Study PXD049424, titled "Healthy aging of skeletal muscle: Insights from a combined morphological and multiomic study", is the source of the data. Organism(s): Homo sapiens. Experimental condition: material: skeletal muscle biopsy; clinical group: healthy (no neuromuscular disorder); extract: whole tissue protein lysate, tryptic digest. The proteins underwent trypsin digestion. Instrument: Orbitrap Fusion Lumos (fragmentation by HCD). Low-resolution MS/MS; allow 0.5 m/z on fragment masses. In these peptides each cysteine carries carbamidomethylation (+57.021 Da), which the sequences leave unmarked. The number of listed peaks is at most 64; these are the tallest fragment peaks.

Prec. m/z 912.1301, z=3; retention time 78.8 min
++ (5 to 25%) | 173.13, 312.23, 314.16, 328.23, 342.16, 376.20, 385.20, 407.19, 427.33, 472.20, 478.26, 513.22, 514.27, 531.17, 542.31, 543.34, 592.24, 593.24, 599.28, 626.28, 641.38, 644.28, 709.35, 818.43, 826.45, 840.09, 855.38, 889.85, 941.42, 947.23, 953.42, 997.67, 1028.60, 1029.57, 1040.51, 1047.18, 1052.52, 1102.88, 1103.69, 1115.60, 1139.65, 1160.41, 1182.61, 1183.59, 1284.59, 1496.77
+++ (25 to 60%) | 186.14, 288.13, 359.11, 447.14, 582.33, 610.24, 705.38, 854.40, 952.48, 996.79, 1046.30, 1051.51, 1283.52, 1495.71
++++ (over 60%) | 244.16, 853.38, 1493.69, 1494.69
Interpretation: TADQDLVVDVGKPLTMVVPYDAYPK 90%
Mods: none | Elemental formula: C124H196N28O39S | Precursor mass error: -9.2 ppm | Matched intensity: 58% | Protein: Titin (TTN, Q8WZ42) | Location: 13931-13955 | Species: Homo sapiens | Neutral mass: 2733.368 Da | Residues whose order the peaks leave open: T1-A2, G11-K12, P13-L14, P19-Y20, P24-K25
Fragment ions: 173.13 (b2), 244.16 (y2), 288.13 (b3), 407.19 (y3), 427.33 (y7(2+)), 478.26 (y4), 513.22 (b5-H2O), 531.17 (b5), 593.24 (y5), 626.28 (b6-H2O), 644.28 (b6), 840.09 (y15(2+)), 853.38 (y7), 854.40 (y7 13C), 889.85 (y16(2+)), 941.42 (b18(2+)), 947.23 (y17(2+)), 952.48 (y8), 953.42 (y8 13C), 996.79 (y18(2+)), 1046.30 (y19(2+)), 1051.51 (y9), 1052.52 (y9 13C), 1102.88 (y20(2+)), 1160.41 (y21(2+)), 1182.61 (y10), 1183.59 (y10 13C), 1283.52 (y11), 1284.59 (y11 13C), 1493.69 (y13), 1494.69 (y13 13C)